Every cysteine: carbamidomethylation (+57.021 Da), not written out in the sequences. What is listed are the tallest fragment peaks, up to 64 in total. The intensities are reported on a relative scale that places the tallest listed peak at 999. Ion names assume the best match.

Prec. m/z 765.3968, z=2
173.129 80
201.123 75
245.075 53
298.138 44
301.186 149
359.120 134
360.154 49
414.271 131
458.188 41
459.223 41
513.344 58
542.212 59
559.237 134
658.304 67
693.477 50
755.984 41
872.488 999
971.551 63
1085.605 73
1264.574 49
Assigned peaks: 173.129 (a2), 201.123 (b2), 245.075 (internal DE), 298.138 (b3-H2O), 301.186 (y3), 359.120 (internal DEN), 360.154 (internal PFD), 414.271 (y4), 458.188 (internal DENV), 459.223 (internal VPFD), 513.344 (y5), 542.212 (b5-NH3), 559.237 (b5), 658.304 (b6), 872.488 (y8), 971.551 (y9), 1085.605 (y10)
Top hit: VTDENVPFDVLGPK
Confidence: near certain
Modifications: none; Formula: C69H108N16O23; Theoretical neutral mass: 1528.7773 Da; Mass error: +1.1 ppm; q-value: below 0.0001

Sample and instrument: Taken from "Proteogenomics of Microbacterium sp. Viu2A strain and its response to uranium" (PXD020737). Organism(s): Microbacterium sp. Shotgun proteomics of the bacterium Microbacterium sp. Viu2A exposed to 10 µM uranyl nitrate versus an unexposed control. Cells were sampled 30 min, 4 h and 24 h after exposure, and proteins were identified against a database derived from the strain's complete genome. Sample details: strain: Viu2A. Protease: trypsin. MS instrument: Q Exactive HF.